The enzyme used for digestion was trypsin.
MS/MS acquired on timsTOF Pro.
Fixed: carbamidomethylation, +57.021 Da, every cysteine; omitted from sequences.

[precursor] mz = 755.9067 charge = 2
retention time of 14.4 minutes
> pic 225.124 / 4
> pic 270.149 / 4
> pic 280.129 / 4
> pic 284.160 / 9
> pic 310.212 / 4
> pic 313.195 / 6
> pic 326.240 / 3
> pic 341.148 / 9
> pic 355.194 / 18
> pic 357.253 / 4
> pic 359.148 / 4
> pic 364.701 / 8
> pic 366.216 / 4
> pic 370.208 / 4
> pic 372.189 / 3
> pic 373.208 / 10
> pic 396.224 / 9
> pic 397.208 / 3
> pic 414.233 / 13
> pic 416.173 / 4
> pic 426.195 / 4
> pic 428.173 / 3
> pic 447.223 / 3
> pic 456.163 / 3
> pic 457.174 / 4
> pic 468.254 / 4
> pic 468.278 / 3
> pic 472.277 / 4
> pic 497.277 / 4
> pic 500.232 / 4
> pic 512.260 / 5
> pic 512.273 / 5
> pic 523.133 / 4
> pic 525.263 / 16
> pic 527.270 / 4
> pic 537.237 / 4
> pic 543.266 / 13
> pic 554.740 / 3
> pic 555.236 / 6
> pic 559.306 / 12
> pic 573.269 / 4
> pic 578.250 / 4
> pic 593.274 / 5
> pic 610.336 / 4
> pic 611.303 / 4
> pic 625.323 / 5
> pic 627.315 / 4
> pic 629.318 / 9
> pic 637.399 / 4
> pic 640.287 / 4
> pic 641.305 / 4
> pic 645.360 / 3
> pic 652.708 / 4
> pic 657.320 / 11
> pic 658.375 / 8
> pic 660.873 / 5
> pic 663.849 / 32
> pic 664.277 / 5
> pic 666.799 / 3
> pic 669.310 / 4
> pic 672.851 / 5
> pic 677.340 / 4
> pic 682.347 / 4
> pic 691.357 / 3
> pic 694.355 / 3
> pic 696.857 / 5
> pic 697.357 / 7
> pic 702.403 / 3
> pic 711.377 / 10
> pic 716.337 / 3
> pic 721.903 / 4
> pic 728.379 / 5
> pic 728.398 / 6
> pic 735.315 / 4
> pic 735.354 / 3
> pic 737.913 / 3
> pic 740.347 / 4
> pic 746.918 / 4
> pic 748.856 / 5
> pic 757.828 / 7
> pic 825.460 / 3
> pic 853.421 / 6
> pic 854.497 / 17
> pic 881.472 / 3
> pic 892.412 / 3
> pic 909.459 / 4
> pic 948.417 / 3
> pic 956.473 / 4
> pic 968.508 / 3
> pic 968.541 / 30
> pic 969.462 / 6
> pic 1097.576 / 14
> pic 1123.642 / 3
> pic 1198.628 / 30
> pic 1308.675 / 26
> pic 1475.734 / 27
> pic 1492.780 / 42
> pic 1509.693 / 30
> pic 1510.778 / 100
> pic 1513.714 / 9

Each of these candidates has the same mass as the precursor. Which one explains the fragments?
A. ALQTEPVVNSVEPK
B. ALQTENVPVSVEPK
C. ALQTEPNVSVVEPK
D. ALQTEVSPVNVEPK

Selected: B, ALQTENVPVSVEPK.

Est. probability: 98%
Peak identities:
284.16: int(PVS)
355.19: y3-H2O
373.21: y3
396.22: b4-H2O
397.21: b4-NH3
414.23: b4
472.28: y4
512.27: int(PVSVE)
525.26: b5-H2O
559.31: y5
640.29: b6-NH3
657.32: b6
658.38: y6
663.85: y12^2+
711.38: y13-H2O^2+
854.50: y8
968.54: y9
1097.58: y10
1198.63: y11
1308.68: y12-H2O